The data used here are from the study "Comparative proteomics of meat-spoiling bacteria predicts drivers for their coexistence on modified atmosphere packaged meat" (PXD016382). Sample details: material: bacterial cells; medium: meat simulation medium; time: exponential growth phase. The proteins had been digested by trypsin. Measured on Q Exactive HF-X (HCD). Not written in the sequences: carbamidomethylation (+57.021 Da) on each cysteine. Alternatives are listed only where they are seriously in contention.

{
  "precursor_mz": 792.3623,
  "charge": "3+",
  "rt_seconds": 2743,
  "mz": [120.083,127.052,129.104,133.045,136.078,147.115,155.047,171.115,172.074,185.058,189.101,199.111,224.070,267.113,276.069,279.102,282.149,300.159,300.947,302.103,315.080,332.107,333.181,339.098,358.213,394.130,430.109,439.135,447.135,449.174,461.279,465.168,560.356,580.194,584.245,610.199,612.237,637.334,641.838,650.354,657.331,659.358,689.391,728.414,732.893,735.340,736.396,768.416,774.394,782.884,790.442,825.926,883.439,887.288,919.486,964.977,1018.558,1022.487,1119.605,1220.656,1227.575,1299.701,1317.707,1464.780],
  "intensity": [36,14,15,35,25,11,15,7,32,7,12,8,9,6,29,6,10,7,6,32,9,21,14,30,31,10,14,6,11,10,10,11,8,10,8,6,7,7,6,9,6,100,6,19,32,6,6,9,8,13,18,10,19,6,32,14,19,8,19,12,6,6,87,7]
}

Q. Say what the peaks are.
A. 659.358 = y12++; 1317.707 = y12; 120.083 = Imm-F; 133.045 = Imm-C(cam); 302.103 = int(DDA); 172.074 = b2; 919.486 = y8; 732.893 = y13++; 276.069 = int(CD); 136.078 = Imm-Y; 332.107 = b3; 883.439 = y16++; 1119.605 = y10; 1018.558 = y9; 790.442 = y7; 129.104 = y1-H2O; 155.047 = b2-NH3; 430.109 = b4-NH3; 333.181 = y3; 964.977 = y17++; 1220.656 = y11; 147.115 = y1; 447.135 = b4; 465.168 = int(YDDA); 825.926 = y15++; 282.149 = int(PTT-H2O); 394.130 = int(DYD); 461.279 = y4; 449.174 = int(DDAF); 768.416 = y14++; 650.354 = y12-H2O++; 315.080 = b3-NH3; 1022.487 = y18++; 199.111 = int(PT); 171.115 = int(PT-CO); 1464.780 = y13; 300.159 = int(PTT); 610.199 = b5; 1299.701 = y12-H2O; 439.135 = int(CDY); 689.391 = y6; 735.340 = y19+++; 279.102 = int(DY)

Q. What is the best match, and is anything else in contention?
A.
1. GNCDYDDAFPTTVETEVKGEK (99%)